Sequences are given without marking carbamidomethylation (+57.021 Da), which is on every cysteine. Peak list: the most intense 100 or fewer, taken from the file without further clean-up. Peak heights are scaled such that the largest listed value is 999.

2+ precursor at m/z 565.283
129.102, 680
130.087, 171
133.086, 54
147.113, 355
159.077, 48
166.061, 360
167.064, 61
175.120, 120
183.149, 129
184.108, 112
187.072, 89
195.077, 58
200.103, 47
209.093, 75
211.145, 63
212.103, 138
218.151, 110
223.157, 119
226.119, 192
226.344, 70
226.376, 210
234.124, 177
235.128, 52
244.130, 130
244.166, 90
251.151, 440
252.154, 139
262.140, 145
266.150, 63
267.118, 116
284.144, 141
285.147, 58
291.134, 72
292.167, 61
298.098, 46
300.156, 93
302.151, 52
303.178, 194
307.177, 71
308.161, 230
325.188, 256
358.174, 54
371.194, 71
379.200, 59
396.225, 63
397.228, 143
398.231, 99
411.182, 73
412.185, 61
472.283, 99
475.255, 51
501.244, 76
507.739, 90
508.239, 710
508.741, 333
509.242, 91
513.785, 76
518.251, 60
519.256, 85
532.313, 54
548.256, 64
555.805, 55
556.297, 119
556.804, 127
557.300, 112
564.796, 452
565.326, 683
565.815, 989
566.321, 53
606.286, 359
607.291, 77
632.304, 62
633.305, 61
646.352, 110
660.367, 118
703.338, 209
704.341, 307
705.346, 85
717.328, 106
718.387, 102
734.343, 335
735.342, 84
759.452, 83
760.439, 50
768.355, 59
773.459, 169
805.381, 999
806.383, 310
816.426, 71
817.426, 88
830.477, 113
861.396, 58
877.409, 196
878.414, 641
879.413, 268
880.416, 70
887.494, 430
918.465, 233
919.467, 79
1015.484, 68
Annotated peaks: y1 = 175.120; a2 = 184.108; b2-17 = 195.077; b2 = 212.103; y3 = 303.178; b3-18 = 307.177; b3-17 = 308.161; b3 = 325.188; b4-17 = 379.200; b4 = 396.225; y5-18 = 501.244; y5 = 519.256; y6 = 606.286; y6 13C = 607.291; y7 = 734.343; y7 13C = 735.342; y8 = 805.381; y8 13C = 806.383; y9 = 918.465; y9 13C = 919.467
Candidate peptides:
  NPIAQSTDGAR (confidence 0.99)
Modified residues: none | Theoretical neutral mass: 1128.5523 Da | Explained intensity: 23% | Cleavages seen: 7 of 10 | Source protein: F-box/SPRY domain-containing protein 1 (FBXO45, P0C2W1) | Location: 135-145 | Protein's organism: Homo sapiens | Stretches of unproven order: N1-P2, T7-D8, G9-A10
Apparently also in the isolation window: DKNLQNSLAK [z=2] - y1 = 147.113; y2 = 218.151; b2 = 244.130; b3 = 358.174; y5 = 532.313; y6 = 660.367; y7 = 773.459; y8 = 887.494

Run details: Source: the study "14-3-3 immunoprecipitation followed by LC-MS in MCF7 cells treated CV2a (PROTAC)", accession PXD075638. In terms of species, the sample is from Homo sapiens. Sample details: strain: MCF7; material: cells; extract: pan-14-3-3 immunoprecipitation. Protease for the digest: trypsin. The spectra come from Orbitrap Exploris 480, and fragmentation was by HCD.